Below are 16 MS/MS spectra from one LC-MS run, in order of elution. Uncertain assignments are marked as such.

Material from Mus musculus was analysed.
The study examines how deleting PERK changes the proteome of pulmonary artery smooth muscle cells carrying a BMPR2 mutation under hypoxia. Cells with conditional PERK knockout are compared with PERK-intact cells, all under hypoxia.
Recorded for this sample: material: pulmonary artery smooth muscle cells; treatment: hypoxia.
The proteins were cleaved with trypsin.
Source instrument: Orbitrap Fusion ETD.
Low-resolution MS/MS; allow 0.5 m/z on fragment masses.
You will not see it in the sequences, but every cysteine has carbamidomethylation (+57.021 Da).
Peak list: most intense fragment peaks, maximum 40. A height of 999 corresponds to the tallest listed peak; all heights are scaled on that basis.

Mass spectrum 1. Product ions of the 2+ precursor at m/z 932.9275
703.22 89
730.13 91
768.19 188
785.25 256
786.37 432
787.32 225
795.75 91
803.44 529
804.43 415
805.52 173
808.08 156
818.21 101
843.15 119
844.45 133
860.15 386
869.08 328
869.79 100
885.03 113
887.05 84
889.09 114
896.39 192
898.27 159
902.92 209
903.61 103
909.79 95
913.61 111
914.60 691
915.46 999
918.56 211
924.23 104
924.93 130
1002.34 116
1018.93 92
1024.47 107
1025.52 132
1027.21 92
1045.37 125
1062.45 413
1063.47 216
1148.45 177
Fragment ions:
803.44	y(6)
918.56	y(7)
1148.45	y(9)
818.21	b(8)
1062.45	b(10)
860.15	b(15)^2
1045.37	b(10)-17
924.23	precursor-18^2
1063.47	b(10) iso1
Proposed peptide: GCLGNSKTEDQRNEEK
Confidence in the match: very likely, 90%
Modifications: only the fixed ones
Calculated mass: 1863.8381 Da
Intensity explained: 26%
Bonds covered: 5 of 15
Residues whose order the peaks leave open: G1-K7, Q11-E15

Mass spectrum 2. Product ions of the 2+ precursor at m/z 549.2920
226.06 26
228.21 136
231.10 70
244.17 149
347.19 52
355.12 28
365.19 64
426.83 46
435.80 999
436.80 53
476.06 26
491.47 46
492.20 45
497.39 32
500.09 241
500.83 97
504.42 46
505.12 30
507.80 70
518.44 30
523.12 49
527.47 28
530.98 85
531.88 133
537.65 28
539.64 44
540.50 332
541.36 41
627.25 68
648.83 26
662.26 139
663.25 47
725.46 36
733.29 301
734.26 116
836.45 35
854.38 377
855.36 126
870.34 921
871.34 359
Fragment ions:
244.17	y(2)
662.26	y(6)
733.29	y(7)
870.34	y(8)
435.80	y(8)^2
500.09	y(9)^2
228.21	b(2)
365.19	b(3)
523.12	b(5)
725.46	b(7)
854.38	b(8)
226.06	y(2)-18
355.12	y(3)-18
347.19	b(3)-18
836.45	b(8)-18
540.50	precursor-18^2
663.25	y(6) iso1
734.26	y(7) iso1
855.36	b(8) iso1
871.34	y(8) iso1
Proposed peptide: VKHASMAEPK
Confidence in the match: near certain, 99%
Modifications: none
Calculated mass: 1096.5699 Da
Intensity explained: 81%
Bonds covered: 7 of 9
From protein: Beta-2-microglobulin (B2m, P01887)
Organism: Mus musculus
Residues whose order the peaks leave open: M6-A7, P9-K10

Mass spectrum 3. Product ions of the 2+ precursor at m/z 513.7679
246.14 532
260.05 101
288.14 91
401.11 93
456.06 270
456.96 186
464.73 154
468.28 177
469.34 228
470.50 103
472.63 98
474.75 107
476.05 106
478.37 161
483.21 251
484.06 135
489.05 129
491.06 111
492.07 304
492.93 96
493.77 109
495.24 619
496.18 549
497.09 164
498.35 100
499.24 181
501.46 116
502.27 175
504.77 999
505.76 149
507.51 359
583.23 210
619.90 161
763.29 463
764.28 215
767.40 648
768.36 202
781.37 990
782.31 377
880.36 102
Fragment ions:
246.14	y(2)
767.40	y(6)
260.05	b(2)
781.37	b(6)
880.36	b(7)
763.29	b(6)-18
504.77	precursor-18^2
764.28	b(6)-18 iso1
768.36	y(6) iso1
782.31	b(6) iso1
Proposed peptide: MKYDKDVK
Confidence in the match: very likely, 95%
Modifications: none
Calculated mass: 1025.5216 Da
Intensity explained: 45%
Bonds covered: 3 of 7
From protein: Translocation protein SEC62 (Sec62, Q8BU14)
Organism: Mus musculus
Residues whose order the peaks leave open: M1-K2, Y3-D6

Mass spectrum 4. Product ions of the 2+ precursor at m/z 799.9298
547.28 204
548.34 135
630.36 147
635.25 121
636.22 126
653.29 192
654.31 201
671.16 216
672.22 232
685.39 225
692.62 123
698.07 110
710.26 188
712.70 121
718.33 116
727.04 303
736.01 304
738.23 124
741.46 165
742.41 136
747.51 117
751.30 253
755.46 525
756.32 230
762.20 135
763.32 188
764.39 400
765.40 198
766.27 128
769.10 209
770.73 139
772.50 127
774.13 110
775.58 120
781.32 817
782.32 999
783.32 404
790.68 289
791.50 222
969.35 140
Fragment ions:
727.04	b(13)^2
Proposed peptide: SKGSTKQEQDLLHK
Confidence in the match: toss-up, 60%
Alternative assignments: none of these - toss-up, 40%

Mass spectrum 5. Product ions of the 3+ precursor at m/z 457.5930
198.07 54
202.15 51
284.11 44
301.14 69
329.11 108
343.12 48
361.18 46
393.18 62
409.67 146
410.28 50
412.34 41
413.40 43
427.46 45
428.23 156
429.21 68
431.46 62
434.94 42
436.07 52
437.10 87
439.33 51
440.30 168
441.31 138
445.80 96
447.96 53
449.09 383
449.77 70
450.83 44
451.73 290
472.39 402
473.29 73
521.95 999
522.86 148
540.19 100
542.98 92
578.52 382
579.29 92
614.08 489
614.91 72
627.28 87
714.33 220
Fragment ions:
437.10	y(8)^2
472.39	y(9)^2
521.95	y(10)^2
578.52	y(11)^2
614.08	y(12)^2
409.67	y(12)^3
329.11	b(4)
428.23	b(5)
198.07	b(3)-18
410.28	b(5)-18
451.73	precursor-18^3
Proposed peptide: GSALVAPASDKVQK
Confidence in the match: very likely, 90%
Modifications: none
Calculated mass: 1369.7565 Da
Intensity explained: 55%
Bonds covered: 5 of 13
From protein: Vitamin K-dependent gamma-carboxylase (Ggcx, Q9QYC7)
Organism: Mus musculus
Residues whose order the peaks leave open: G1-S2, P7-K14

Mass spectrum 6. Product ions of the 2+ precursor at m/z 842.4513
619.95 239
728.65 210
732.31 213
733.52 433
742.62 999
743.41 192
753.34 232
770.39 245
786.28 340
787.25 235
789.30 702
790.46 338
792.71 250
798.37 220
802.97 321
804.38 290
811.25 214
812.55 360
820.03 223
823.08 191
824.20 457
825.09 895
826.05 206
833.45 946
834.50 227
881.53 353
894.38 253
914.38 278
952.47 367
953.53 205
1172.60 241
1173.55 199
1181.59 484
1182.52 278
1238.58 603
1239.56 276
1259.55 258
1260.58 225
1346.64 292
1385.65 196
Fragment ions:
786.28	y(9)
914.38	y(10)
1181.59	y(13)
1238.58	y(14)
619.95	y(14)^2
1385.65	y(15)
770.39	b(8)
753.34	b(8)-17
833.45	precursor-18^2
1182.52	y(13) iso1
1239.56	y(14) iso1
Proposed peptide: VKAFGPGLQGGNAGSPAR
Confidence in the match: very likely, 90%
Modifications: none
Calculated mass: 1682.8853 Da
Intensity explained: 30%
Bonds covered: 5 of 17
From protein: Filamin-A (Flna, Q8BTM8)
Organism: Mus musculus
Residues whose order the peaks leave open: V1-A3, P6-L8, G10-R18

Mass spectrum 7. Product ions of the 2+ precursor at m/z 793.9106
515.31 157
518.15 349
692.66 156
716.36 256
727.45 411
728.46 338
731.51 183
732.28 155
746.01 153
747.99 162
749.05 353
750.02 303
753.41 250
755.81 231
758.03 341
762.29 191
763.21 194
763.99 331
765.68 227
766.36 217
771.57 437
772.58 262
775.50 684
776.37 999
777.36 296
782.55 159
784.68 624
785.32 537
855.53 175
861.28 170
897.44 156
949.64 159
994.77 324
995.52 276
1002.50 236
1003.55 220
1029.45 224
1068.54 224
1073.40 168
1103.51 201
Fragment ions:
515.31	y(4)
727.45	y(6)
855.53	y(7)
1002.50	y(8)
1103.51	y(9)
784.68	precursor-18^2
Proposed peptide: MASGHTFQPDLVKR
Confidence in the match: near certain, 99%
Modifications: none
Calculated mass: 1585.8035 Da
Intensity explained: 16%
Bonds covered: 5 of 13
From protein: Acetoacetyl-CoA synthetase (Aacs, Q9D2R0)
Organism: Mus musculus
Residues whose order the peaks leave open: M1-H5, P9-D10, L11-R14

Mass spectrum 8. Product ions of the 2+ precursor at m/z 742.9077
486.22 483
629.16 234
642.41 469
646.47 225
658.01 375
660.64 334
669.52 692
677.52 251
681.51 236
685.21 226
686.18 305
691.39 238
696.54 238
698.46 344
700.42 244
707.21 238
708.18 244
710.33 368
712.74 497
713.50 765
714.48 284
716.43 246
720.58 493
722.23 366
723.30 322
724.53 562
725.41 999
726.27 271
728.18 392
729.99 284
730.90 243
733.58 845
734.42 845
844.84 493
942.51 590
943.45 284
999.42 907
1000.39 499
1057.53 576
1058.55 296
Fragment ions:
486.22	y(4)
642.41	y(5)
942.51	y(8)
1057.53	y(9)
658.01	y(12)^2
999.42	b(10)
669.52	b(13)^2
677.52	y(13)-18^2
733.58	precursor-18^2
943.45	y(8) iso1
1000.39	b(10) iso1
1058.55	y(9) iso1
Proposed peptide: IGGTVDNSVRPKLE
Confidence in the match: near certain, 99%
Modifications: none
Calculated mass: 1483.7995 Da
Intensity explained: 37%
Bonds covered: 6 of 13
From protein: Anoctamin-6 (Ano6, Q6P9J9)
Organism: Mus musculus
Residues whose order the peaks leave open: I1-G2, G3-V5, N7-V9, P11-L13

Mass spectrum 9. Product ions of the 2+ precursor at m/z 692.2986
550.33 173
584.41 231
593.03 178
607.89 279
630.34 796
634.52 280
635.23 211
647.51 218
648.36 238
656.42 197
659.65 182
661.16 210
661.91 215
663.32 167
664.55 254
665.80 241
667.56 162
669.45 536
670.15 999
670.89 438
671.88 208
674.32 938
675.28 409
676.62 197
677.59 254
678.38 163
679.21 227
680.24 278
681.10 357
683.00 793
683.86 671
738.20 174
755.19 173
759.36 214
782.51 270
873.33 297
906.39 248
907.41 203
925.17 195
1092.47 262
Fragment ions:
679.21	y(6)
906.39	y(8)
1092.47	y(10)
683.00	precursor-18^2
Proposed peptide: CMSVNLSDSDKQ
Confidence in the match: very likely, 90%
Modifications: only the fixed ones
Calculated mass: 1382.5806 Da
Intensity explained: 12%
Bonds covered: 3 of 11
From protein: Gremlin-2 (Grem2, O88273)
Organism: Mus musculus
Residues whose order the peaks leave open: C1-M2, S3-V4, N5-L6, S7-Q12

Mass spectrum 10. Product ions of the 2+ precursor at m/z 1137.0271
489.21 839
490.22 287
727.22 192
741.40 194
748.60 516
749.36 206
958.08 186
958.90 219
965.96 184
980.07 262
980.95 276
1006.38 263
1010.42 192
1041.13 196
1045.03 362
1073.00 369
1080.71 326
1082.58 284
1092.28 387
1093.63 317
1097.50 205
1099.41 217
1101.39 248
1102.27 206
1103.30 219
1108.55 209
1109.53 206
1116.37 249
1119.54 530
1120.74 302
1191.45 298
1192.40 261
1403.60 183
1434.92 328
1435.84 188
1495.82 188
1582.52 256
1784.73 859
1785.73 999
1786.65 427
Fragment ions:
489.21	y(5)
1006.38	y(9)
1191.45	y(11)
958.08	y(17)^2
1080.71	y(19)^2
741.40	b(6)
1082.58	b(9)
727.22	b(12)^2
1784.73	b(15)
490.22	y(5) iso1
1192.40	y(11) iso1
1785.73	b(15) iso1
Proposed peptide: LNMHMNVQNGKWESDPSGTK
Confidence in the match: very likely, 90%
Modifications: none
Calculated mass: 2272.0365 Da
Intensity explained: 39%
Bonds covered: 7 of 19
From protein: Amyloid-beta precursor protein (App, P12023)
Organism: Mus musculus
Residues whose order the peaks leave open: N2-M3, H4-N6, V7-N9, G10-K11, E13-D15, P16-K20

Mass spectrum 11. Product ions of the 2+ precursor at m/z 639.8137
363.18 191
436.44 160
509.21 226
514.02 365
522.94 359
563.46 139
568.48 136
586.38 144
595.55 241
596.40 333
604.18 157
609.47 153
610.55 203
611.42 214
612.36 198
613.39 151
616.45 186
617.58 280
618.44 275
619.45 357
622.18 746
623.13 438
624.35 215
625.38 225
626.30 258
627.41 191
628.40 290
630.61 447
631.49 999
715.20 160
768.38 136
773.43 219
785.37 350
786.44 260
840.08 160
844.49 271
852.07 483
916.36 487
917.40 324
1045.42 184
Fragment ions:
509.21	y(4)
622.18	y(5)
785.37	y(6)
916.36	y(7)
522.94	y(8)^2
768.38	y(6)-17
363.18	b(3) or y(3)-18
630.61	precursor-18^2
917.40	y(7) iso1
Proposed peptide: YAQMYIQAYK
Confidence in the match: near certain, 99%
Modifications: none
Calculated mass: 1277.6114 Da
Intensity explained: 29%
Bonds covered: 5 of 9
From protein: Cell migration-inducing and hyaluronan-binding protein (Cemip, Q8BI06)
Organism: Mus musculus
Residues whose order the peaks leave open: Y1-A2, Q7-K10

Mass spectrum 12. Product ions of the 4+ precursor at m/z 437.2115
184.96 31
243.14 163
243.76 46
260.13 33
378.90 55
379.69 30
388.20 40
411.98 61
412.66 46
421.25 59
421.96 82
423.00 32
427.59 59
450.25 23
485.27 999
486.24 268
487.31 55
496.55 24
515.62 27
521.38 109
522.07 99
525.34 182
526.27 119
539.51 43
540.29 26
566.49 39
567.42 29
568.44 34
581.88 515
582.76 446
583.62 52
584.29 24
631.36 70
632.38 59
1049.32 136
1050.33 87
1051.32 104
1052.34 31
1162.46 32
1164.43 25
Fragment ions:
450.25	y(3)
521.38	y(4)
1164.43	y(10)
631.36	y(11)^2
243.14	b(2)
485.27	b(4)
1049.32	y(9)-18
525.34	y(9)-18^2
486.24	b(4) iso1
1050.33	y(9)-18 iso1
Proposed peptide: LEEIPPASQEMAQM(+15.99)R
Confidence in the match: very likely, 85%
Alternative assignments: none of these - long shot, 15%
Modifications: oxidation on M14
Calculated mass: 1744.8124 Da
Intensity explained: 47%
Bonds covered: 5 of 14
From protein: E1A-binding protein p400 (Ep400, Q8CHI8)
Organism: Mus musculus
Residues whose order the peaks leave open: L1-E2, E3-I4, P6-M11, Q13-R15

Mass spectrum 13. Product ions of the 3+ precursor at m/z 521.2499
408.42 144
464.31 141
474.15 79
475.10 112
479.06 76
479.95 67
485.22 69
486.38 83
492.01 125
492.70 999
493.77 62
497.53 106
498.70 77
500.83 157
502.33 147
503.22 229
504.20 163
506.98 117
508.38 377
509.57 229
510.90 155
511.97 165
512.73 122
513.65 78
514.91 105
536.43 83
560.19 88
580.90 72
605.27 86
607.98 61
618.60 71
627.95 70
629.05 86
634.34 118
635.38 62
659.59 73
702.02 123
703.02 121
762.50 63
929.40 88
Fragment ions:
605.27	y(5)
464.31	b(3)
479.06	b(9)^2
629.05	b(12)^2
492.70	y(10)-17^2 or y(10)-18^2
Proposed peptide: FRCPAGGNPTPTMR
Confidence in the match: very likely, 85%
Alternative assignments: none of these - long shot, 15%
Modifications: only the fixed ones
Calculated mass: 1560.7290 Da
Intensity explained: 25%
Bonds covered: 3 of 13
From protein: Fibroblast growth factor receptor (Fgfr2, E9QK53)
Organism: Mus musculus
Residues whose order the peaks leave open: F1-C3, P4-P9, T10-T12, M13-R14

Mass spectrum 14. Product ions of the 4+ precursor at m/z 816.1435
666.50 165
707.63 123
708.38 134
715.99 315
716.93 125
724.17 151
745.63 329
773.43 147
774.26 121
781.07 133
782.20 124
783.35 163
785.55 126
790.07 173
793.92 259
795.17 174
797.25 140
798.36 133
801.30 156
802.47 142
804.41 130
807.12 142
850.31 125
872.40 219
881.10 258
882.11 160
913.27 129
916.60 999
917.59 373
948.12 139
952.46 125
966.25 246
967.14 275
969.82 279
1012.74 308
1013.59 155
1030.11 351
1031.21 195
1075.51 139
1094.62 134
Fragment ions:
881.10	y(15)^2
916.60	y(16)^2
966.25	y(17)^2
1030.11	y(18)^2
1012.74	y(27)^3
1075.51	b(10)
715.99	b(13)^2
Proposed peptide: LIFGVDDESVQQVAQSMGTVVMEYKDNMK
Confidence in the match: very likely, 90%
Modifications: none
Calculated mass: 3260.5403 Da
Intensity explained: 32%
Bonds covered: 6 of 28
Residues whose order the peaks leave open: F3-V10, Q15-K29

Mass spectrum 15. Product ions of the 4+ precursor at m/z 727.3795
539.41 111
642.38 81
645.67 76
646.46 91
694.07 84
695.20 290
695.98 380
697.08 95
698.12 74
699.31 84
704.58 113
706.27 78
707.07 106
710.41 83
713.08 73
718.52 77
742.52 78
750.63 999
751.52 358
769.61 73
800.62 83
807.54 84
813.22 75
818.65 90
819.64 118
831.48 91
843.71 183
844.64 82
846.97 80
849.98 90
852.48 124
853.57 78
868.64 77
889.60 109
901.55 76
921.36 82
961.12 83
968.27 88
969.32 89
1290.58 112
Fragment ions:
831.48	y(8)
750.63	y(14)^2
843.71	y(16)^2
704.58	b(13)^2
889.60	b(16)^2
642.38	y(6)-18
699.31	y(7)-18
1290.58	b(12)-18
Proposed peptide: GLYGINEDVFLSVPCILGQNGISDVVK
Confidence in the match: toss-up, 60%
Alternative assignments: none of these - toss-up, 40%

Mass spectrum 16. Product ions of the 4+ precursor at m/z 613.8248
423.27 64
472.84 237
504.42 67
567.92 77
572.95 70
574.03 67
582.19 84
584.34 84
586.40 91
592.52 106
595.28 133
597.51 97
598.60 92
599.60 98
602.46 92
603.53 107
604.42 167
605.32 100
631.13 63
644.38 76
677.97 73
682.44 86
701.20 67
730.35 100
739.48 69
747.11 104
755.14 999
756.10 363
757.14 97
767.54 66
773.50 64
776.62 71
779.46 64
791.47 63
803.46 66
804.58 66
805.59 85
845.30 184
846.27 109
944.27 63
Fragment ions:
644.38	y(6)
677.97	y(14)^2
755.14	y(16)^2
586.40	b(6)
845.30	b(8)
944.27	b(9)
472.84	b(9)^2
739.48	y(7)-18
846.27	b(8) iso1
Proposed peptide: NAIDDGCVVPGAGAVEVALAEALIK
Confidence in the match: very likely, 90%
Modifications: only the fixed ones
Calculated mass: 2451.2679 Da
Intensity explained: 39%
Bonds covered: 5 of 24
From protein: T-complex protein 1 subunit zeta (Cct6a, P80317)
Organism: Mus musculus
Residues whose order the peaks leave open: N1-G6, C7-V8, P10-G11, A12-L19, A20-K25